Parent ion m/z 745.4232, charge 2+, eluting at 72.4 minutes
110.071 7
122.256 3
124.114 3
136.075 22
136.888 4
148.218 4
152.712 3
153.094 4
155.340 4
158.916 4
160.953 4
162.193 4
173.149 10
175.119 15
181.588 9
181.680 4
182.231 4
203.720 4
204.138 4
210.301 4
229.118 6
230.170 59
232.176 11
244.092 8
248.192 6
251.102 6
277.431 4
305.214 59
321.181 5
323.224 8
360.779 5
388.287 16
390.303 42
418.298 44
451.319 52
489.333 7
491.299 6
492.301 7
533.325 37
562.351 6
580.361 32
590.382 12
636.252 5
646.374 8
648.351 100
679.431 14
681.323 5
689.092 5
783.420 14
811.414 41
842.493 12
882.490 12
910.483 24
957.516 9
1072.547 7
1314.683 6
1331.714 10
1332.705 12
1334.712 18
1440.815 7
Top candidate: [TMTpro]-IN[Deamidated]DYVEK[TMTpro], 0.99
PTMs: a TMTpro tag on the N-terminus, deamidation on N2 and a TMTpro tag on K7; Calculated monoisotopic mass: 1488.8321 Da; Precursor error: -0.2 ppm; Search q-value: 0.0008; From protein: Alpha-1-antiproteinase (SERPINA1, P34955); Protein's organism: Bos taurus; Order not shown by the fragments: none
Fragment ions:
136.075  imm. Y
229.118  int VE
305.214  tag ion
390.303  a1+
418.298  b1+
451.319  y1+
533.325  b2+
562.351  y2-H2O+
580.361  y2+
648.351  b3+
679.431  y3+
783.420  a4+
811.414  b4+
842.493  y4+
882.490  a5+
910.483  b5+
957.516  y5+
1072.547  y6+

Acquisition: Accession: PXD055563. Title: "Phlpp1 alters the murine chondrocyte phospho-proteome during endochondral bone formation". Species of origin: Mus musculus. Sample details: material: chondrocytes; extract: total protein (unenriched); fraction: 09. The proteins had been digested by trypsin. Instrument | Orbitrap Fusion Lumos.